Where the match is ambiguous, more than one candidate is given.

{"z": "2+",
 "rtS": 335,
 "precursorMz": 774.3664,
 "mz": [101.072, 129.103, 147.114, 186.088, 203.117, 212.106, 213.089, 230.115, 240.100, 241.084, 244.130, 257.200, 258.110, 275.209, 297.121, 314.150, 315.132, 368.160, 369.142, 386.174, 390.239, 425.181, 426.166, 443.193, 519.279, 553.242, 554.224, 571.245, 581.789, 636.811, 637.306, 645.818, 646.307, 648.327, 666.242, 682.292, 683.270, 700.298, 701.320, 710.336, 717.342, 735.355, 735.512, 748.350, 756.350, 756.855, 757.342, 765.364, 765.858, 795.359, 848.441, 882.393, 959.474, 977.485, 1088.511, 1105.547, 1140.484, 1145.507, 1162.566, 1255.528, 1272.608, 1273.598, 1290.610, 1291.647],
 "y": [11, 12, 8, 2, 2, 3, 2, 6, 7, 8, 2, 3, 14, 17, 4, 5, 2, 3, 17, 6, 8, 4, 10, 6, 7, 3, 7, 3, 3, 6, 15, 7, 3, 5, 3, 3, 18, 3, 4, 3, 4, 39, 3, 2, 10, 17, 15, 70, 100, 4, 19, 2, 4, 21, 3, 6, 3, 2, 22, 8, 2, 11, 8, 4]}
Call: QEQGQEISEEDKK
Estimated probability: 99%
Mods: none
Chemical formula: C62H102N18O28
Calculated mass: 1546.7111 Da
Precursor error: +4.6 ppm
Backbone bonds with an ion: 12 of 12
Protein: Control of competence regulator ComK, YlbF/YmcA (DEACI_2602, A0A8S0WZF5)
Observed mass: 1546.718 Da
Peak labels:
101.072  a1
129.103  y1-H2O
147.114  y1
186.088  int. QG
230.115  a2
240.100  b2-H2O
241.084  b2-NH3
244.130  int. DK
257.200  y2-H2O
258.110  b2
275.209  y2
297.121  int. EQG-H2O
314.150  int. QGQ
315.132  int. EQG
368.160  b3-H2O
369.142  b3-NH3
386.174  b3
390.239  y3
425.181  b4-H2O
426.166  b4-NH3
443.193  b4
519.279  y4
553.242  b5-H2O
554.224  b5-NH3
571.245  b5
581.789  y10^2
636.811  y11-H2O^2
637.306  y11-NH3^2
645.818  y11^2
648.327  y5
682.292  b6-H2O
683.270  b6-NH3
700.298  b6
701.320  b12^2
710.336  y12^2
717.342  y6-H2O
735.355  y6
765.364  precursor-H2O^2
765.858  precursor-NH3^2
795.359  b7-H2O
848.441  y7
882.393  b8-H2O
959.474  y8-H2O
977.485  y8
1088.511  y9-NH3
1105.547  y9
1140.484  b10-H2O
1162.566  y10
1255.528  b11-H2O
1272.608  y11-H2O
1273.598  y11-NH3
1290.610  y11

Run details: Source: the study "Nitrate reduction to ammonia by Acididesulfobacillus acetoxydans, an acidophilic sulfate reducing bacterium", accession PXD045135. The sample comes from Acididesulfobacillus acetoxydans. Proteins were cut into peptides with trypsin. The instrument in this experiment was Orbitrap Exploris 480; ions were fragmented by HCD.